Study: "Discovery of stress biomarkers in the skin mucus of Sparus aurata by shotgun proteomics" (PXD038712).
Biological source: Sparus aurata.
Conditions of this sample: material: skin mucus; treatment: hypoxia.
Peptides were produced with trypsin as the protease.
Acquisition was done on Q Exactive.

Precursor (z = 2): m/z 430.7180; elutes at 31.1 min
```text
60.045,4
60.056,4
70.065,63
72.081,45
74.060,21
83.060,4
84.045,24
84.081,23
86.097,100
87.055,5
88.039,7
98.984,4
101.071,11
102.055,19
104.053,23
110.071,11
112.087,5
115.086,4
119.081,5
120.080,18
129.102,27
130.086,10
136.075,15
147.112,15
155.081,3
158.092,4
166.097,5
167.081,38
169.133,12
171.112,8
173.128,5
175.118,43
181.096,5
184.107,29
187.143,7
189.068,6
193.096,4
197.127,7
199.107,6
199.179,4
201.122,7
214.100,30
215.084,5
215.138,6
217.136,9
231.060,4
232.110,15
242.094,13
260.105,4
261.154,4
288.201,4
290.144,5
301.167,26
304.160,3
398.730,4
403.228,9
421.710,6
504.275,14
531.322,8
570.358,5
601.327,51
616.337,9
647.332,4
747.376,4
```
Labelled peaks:
- 175.118: y1 +R
- 290.144: y2 +D
- 403.228: y3 +I
- 504.275: y4 +T
- 601.327: y5 +P
- 301.167: y5 2+
- 260.105: b2 +QM
- 158.092: y1-NH3
- 242.094: b2-H2O
- 101.071: a1
- 232.110: a2
- 421.710: prec-H2O 2+
- 171.112: int(PT-CO)
- 181.096: int(PT-H2O)
- 187.143: int(TI-CO)
- 197.127: int(TI-H2O)
- 199.107: int(PT)
- 215.138: int(TI)
- 70.065: immonium P
- 74.060: immonium T
- 84.045: immonium Q-NH3
- 86.097: immonium L/I
- 88.039: immonium D
- 104.053: immonium M
- 112.087: immonium R-NH3
Candidates:
* QMPTIDR (98%)
Modified residues: none; Calculated mass: 859.4222 Da; Intensity explained: 54%; Cleavages seen: 5 of 6; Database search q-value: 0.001; Residues whose order the peaks leave open: Q1-M2